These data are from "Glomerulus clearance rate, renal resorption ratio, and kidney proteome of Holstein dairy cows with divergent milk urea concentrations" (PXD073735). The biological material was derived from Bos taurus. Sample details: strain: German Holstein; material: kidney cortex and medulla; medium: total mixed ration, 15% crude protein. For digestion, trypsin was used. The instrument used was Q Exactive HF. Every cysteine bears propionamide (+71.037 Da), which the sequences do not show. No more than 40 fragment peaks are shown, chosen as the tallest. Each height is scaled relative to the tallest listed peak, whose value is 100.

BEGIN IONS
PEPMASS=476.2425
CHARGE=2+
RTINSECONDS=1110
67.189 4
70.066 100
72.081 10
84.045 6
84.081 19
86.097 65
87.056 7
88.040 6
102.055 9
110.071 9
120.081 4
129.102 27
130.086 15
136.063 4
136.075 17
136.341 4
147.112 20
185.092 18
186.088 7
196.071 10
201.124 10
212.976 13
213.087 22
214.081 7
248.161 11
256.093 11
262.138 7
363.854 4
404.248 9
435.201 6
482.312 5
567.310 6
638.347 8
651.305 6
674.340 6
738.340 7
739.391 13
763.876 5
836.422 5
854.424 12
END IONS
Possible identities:
* PDTAYGVTK (confidence 0.99)
Mods: none | Calculated monoisotopic mass: 950.4709 Da | Intensity explained: 61% | Backbone bonds with an ion: 7 of 8 | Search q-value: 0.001 | Source protein: Carbonyl reductase [NADPH] 1 (CBR1, Q3SZD7) | Species: Bos taurus | Measured neutral mass: 950.470 Da | Termini: one end was not made by the enzyme
Ions assigned: 147.112 y1, 248.161 y2, 404.248 y4, 567.310 y5, 638.347 y6, 739.391 y7, 854.424 y8, 213.087 b2, 129.102 y1-H2O, 130.086 y1-NH3, 836.422 y8-H2O, 185.092 a2, 201.124 int. VT, 70.066 imm(P), 72.081 imm(V), 84.081 imm(K-NH3), 88.040 imm(D), 136.075 imm(Y)